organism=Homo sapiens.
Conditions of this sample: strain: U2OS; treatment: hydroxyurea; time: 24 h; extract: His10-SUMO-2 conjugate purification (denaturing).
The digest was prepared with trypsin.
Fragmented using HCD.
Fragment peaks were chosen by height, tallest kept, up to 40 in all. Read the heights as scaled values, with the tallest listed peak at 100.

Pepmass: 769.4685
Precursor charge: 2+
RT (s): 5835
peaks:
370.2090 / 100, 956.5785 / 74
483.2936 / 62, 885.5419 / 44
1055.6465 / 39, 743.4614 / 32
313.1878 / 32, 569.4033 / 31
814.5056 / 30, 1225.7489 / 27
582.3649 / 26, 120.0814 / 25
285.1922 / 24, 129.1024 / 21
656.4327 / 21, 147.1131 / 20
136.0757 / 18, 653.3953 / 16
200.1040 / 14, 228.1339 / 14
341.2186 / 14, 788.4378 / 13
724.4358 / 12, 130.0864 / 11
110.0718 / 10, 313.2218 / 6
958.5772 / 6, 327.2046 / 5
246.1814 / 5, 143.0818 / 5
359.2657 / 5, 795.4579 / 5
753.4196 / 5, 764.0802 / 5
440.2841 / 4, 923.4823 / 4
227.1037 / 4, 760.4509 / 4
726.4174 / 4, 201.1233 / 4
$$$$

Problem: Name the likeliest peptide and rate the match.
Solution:
1) [Carbamyl]-VGIGLVAAASSPLLVK (0.99)

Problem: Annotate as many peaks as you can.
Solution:
  370.21 b4
  956.58 y10
  483.29 b5
  885.54 y9
  1055.65 y11
  743.46 y7
  313.19 b3
  569.40 y5
  814.51 y8
  1225.75 y13
  582.36 b6
  285.19 a3
  129.10 y1-H2O
  656.43 y6
  147.11 y1
  653.40 b7
  200.10 b2
  228.13 int. GIG
  341.22 int. GIGL
  724.44 b8
  130.09 y1-NH3
  246.18 y2
  143.08 b1
  359.27 y3

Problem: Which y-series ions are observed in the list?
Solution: y1, y2, y3, y5, y6, y7, y8, y9, y10, y11 and y13.